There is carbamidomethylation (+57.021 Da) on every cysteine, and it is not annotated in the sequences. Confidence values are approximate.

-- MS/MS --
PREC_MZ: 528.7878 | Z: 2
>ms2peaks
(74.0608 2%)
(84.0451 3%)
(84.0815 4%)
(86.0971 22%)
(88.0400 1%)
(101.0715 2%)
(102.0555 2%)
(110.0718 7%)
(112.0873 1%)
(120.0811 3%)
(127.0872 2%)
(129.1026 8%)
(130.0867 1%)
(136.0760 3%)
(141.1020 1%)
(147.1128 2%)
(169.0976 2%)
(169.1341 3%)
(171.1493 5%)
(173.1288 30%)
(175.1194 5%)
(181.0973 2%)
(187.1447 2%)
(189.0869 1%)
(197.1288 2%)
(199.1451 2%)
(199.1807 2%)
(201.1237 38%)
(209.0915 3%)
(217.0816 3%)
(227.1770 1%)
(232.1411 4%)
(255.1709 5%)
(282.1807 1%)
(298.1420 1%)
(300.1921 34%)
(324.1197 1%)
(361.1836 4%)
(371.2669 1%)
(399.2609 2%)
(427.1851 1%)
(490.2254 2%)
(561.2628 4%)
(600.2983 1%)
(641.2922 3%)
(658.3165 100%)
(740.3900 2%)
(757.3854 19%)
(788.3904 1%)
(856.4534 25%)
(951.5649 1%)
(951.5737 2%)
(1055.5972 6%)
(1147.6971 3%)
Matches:
#1 SIVVPAEEGR (confidence 99%)
Molecular formula: C45H77N13O16 | Calculated monoisotopic mass: 1055.5611 Da | Precursor mass error: -0.1 ppm | Bonds covered: 8 of 9 | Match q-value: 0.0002 | Order not shown by the fragments: S1-I2
Peak assignments: immonium E-H2O (84.0451); immonium L/I (86.0971); immonium E (102.0555); immonium R-NH3 (112.0873); internal-PA-CO (141.1020); internal-PA (169.0976); internal-VP-CO (169.1341); internal-VV-CO (171.1493); a2 (173.1288); y1 (175.1194); internal-VP (197.1288); internal-VV (199.1451); b2 (201.1237); y2 (232.1411); b3-H2O (282.1807); internal-PAE (298.1420); b3 (300.1921); y3 (361.1836); a4 (371.2669); b4 (399.2609); internal-PAEE (427.1851); y4 (490.2254); y5 (561.2628); y6-NH3 (641.2922); y6 (658.3165); y7 (757.3854); y8 (856.4534)

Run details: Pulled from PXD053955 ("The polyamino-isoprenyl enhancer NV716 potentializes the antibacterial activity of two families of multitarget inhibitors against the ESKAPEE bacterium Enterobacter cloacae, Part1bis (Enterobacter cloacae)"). Sample from Enterobacter cloacae. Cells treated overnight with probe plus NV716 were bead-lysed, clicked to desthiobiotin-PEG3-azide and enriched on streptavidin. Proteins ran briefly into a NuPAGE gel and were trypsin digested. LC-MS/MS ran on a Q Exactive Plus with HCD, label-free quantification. Sample conditions: strain: ATCC 23355; material: cell lysate; extract: streptavidin enrichment of click-labelled proteins. Digested with trypsin. Instrument = Q Exactive Plus. Peaks come from MaxQuant's processed lists, in which most multiply charged fragments are given as 1+.